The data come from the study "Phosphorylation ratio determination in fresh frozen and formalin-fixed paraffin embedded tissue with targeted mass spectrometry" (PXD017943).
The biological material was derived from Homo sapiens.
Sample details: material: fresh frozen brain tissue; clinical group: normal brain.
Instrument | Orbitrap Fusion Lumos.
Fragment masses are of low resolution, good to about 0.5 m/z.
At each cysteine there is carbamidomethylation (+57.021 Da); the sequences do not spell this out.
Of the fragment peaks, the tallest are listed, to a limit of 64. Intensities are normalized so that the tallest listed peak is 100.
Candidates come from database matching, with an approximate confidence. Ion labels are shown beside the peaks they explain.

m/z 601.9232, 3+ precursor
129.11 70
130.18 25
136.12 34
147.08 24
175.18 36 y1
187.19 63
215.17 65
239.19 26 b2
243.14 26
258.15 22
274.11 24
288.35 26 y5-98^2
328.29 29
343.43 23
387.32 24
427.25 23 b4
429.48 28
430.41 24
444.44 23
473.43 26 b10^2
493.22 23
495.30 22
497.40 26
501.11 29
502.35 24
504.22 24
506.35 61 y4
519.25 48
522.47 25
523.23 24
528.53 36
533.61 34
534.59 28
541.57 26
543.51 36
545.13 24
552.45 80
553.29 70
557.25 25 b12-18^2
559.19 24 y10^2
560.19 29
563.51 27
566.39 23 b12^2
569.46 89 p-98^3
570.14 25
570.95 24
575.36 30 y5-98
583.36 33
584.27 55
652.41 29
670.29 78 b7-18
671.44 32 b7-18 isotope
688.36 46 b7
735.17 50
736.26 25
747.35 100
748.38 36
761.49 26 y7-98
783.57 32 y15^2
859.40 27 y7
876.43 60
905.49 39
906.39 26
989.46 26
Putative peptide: THSTSSSLGSGES(ph)PFSR
Confidence: 0.98
PTMs: phosphorylation on S13; Formula: C70H111N22O32P; Calculated mass: 1802.7472 Da; Mass error: +0.3 ppm; Matched intensity: 27%; Backbone bonds with an ion: 7 of 16; Protein: Protein NDRG3 (NDRG3, Q9UGV2); Organism: Homo sapiens; Precursor neutral mass: 1802.748 Da